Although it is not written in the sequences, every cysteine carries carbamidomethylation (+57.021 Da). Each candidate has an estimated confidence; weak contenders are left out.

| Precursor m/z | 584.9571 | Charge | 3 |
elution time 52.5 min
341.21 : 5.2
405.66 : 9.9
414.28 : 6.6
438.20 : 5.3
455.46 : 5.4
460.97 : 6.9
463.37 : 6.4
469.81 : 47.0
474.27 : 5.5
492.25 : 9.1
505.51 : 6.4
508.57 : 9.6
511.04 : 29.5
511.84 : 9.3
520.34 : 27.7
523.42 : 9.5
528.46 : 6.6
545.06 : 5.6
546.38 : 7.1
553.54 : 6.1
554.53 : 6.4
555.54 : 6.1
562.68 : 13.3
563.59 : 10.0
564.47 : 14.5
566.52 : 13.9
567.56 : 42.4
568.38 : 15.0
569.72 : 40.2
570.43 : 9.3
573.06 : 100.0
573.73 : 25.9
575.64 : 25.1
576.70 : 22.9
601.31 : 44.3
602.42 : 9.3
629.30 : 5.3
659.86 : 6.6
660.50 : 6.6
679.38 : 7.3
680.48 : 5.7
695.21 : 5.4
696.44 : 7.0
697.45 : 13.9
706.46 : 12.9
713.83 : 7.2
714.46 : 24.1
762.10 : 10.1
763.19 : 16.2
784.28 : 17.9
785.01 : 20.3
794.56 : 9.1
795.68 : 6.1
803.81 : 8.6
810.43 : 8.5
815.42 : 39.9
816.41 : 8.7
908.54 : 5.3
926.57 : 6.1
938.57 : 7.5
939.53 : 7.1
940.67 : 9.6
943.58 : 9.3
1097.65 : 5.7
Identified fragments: 438.20 is y_3, 601.31 is y_4, 714.46 is y_5, 815.42 is y_6, 943.58 is y_7, 706.46 is y_11²⁺, 679.38 is b_6, 810.43 is b_7, 405.66 is b_7²⁺, 938.57 is b_8, 469.81 is b_8²⁺, 520.34 is b_9²⁺, 696.44 is y_5-H2O, 697.45 is y_5-NH3 or y_11-H2O²⁺, 803.81 is b_13²⁺ or y_13²⁺, 602.42 is y_4 13C, 816.41 is y_6 13C
Putative IDs:
1) FGHHISMQTLYQYK	confident
PTMs: none
Calculated monoisotopic mass: 1751.8454 Da
Share of listed intensity explained: 32%
Protein: Putative long chain fatty acid-CoA ligase VraA (NWMN_0123, A0A0H3K687)
Protein positions: 1981-1994
Observed mass: 1751.849 Da
Order not shown by the fragments: F1-H3, H4-S6, Q12-K14

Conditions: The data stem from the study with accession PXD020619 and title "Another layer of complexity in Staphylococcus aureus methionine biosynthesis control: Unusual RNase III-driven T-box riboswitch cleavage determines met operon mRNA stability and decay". In terms of species, the sample is from Staphylococcus aureus subsp. aureus str. Newman. Experimental condition: strain: Newman; material: cells; medium: chemically defined medium without methionine; treatment: methionine addition after methionine deprivation; dose: 10 mM methionine; time: 240 min after methionine addition; method: Orbitrap Elite, label-free. Peptides were produced with trypsin as the protease. Ion dissociation was performed by CID. Expect fragment mass errors of up to 0.5 m/z.